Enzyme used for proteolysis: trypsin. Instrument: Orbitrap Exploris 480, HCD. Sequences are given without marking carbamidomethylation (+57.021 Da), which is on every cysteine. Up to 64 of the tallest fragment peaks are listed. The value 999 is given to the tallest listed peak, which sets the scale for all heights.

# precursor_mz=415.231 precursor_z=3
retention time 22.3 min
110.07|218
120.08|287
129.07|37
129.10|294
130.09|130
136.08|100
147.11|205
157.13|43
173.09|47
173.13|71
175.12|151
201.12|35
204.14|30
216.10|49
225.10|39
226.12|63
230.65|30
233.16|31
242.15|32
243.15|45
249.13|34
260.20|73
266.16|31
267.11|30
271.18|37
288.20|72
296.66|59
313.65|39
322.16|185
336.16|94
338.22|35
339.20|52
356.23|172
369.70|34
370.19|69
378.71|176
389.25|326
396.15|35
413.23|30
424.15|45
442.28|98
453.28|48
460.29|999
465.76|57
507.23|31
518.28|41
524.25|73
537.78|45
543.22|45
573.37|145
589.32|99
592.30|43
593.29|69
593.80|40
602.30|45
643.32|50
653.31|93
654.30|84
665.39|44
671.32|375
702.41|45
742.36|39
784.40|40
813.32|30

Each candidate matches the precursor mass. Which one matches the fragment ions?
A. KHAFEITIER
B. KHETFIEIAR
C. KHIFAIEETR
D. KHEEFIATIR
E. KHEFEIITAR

D
b and y ions matched to peaks: 2 for A, 5 for B, 2 for C, 11 for D and 9 for E.

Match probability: 0.99
Ions assigned: 460.29: y4, 671.32: b5, 389.25: y3, 120.08: imm(F), 110.07: imm(H), 175.12: y1, 573.37: y5, 442.28: y4-H2O, 336.16: b5++, 653.31: b5-H2O, 524.25: b4, 288.20: y2, 643.32: a5, 173.09: internal AT, 543.22: internal HEEF, 784.40: b6, 271.18: y2-NH3, 396.15: internal HEE, 249.13: b2-NH3, 507.23: b4-NH3, 266.16: b2, 230.65: y4++, 267.11: internal HE